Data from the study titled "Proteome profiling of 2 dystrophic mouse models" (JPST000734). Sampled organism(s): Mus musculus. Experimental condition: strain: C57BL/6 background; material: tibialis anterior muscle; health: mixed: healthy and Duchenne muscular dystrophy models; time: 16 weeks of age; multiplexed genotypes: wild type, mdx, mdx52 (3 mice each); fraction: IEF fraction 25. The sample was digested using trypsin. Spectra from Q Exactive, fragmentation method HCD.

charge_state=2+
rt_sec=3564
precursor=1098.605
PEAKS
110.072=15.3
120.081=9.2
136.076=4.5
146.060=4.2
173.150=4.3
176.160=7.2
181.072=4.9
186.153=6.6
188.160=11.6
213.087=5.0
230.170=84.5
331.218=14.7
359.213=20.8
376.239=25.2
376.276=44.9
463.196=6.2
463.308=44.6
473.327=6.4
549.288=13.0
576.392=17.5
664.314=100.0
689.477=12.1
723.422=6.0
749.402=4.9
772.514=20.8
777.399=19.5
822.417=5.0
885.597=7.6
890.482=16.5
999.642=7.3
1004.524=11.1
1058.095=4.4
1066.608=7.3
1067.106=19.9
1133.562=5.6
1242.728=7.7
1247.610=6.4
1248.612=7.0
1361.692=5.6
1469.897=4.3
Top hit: [TMT6plex]-EW[Trp->Kynurenin]DLLNENIM[Oxidation]LLSK[TMT6plex], probable
Elemental formula: C92[13C]8H164N20[15N]2O30S
Calculated monoisotopic mass: 2195.1914 Da
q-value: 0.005
Source protein: 26S proteasome non-ATPase regulatory subunit 12 (Psmd12, Q9D8W5)
Protein's organism: Mus musculus
Stretches of unproven order: I9-M10
Ion assignments:
230.170 → whole tag
331.218 → a(1)
359.213 → b(1)
376.276 → y(1)
463.308 → y(2)
549.288 → b(2)
576.392 → y(3)
664.314 → b(3)
689.477 → y(4)
749.402 → a(4)
772.514 → y(5)-CH4SO
777.399 → b(4)
885.597 → y(6)-CH4SO
890.482 → b(5)
999.642 → y(7)-CH4SO
1004.524 → b(6)
1066.608 → parent-CH4SO(2+)
1133.562 → b(7)
1242.728 → y(9)-CH4SO
1247.610 → b(8)
1248.612 → b(8) isotope